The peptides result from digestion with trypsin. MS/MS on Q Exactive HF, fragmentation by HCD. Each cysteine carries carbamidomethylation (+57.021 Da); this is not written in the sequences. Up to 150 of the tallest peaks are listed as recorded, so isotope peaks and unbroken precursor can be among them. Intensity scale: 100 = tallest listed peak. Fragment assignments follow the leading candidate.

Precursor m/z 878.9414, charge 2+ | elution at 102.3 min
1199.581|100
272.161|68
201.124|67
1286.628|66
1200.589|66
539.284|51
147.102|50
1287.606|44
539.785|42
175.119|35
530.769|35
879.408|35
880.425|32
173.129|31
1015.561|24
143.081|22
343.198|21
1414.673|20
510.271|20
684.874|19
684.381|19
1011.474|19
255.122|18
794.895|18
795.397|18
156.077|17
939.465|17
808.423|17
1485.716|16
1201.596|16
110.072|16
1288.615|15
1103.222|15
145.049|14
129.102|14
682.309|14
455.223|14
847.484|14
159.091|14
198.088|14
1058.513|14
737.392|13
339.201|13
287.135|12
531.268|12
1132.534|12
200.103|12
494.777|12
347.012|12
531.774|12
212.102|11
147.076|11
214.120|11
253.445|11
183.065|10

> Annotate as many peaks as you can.
143.081,AA internal
173.129,a2
175.119,y1
200.103,AQ internal
201.124,b2
272.161,b3
287.135,AQS internal
343.198,b4
510.271,y4
737.392,y6
808.423,y7
939.465,y8
1199.581,y10
1200.589,y10 iso1
1201.596,y10 iso2
1286.628,y11
1414.673,y12
1485.716,y13

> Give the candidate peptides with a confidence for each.
1. SLAAQSPYMAQVATYR, 0.99

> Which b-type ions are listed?
b2, b3 and b4.

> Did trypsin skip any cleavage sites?
No, none.